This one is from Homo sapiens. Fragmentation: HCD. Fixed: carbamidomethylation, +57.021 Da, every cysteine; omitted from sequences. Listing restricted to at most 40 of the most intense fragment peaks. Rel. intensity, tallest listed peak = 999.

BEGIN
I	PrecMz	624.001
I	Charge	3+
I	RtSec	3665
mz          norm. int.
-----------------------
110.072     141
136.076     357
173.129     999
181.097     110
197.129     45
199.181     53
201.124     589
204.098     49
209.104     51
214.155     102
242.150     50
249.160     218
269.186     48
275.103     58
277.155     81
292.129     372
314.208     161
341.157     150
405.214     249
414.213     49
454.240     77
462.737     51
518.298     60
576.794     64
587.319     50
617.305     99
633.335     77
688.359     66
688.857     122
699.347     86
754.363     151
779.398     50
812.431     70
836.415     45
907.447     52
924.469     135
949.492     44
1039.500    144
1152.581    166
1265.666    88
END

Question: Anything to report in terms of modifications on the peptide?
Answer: Negative.

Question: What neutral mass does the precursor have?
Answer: 1868.981 Da, from (m/z − 1.00728) × 3.

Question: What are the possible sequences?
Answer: SLLYQILDGIHYLHAN (almost certain)

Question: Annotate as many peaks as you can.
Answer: H immonium = 110.072 | Y immonium = 136.076 | a2 = 173.129 | b2 = 201.124 | y2 = 204.098 | int. HA = 209.104 | int. QI-28 = 214.155 | int. QI = 242.150 | int. LY-28 = 249.160 | int. LY = 277.155 | int. YQ = 292.129 | b3 = 314.208 | y3 = 341.157 | int. LYQ = 405.214 | int. IHY = 414.213 | y4 = 454.240 | y8^2+ = 462.737 | int. LLYQ = 518.298 | y10^2+ = 576.794 | b5-18 = 587.319 | y5 = 617.305 | y11^2+ = 633.335 | y12-18^2+ = 688.359 | y12-17^2+ = 688.857 | y6 = 754.363 | y8-17 = 907.447 | y8 = 924.469 | y9 = 1039.500 | y10 = 1152.581 | y11 = 1265.666

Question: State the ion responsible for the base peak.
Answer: mz=173.129; ion=a2; description=the first 2 residues (SL), charge 1+, minus CO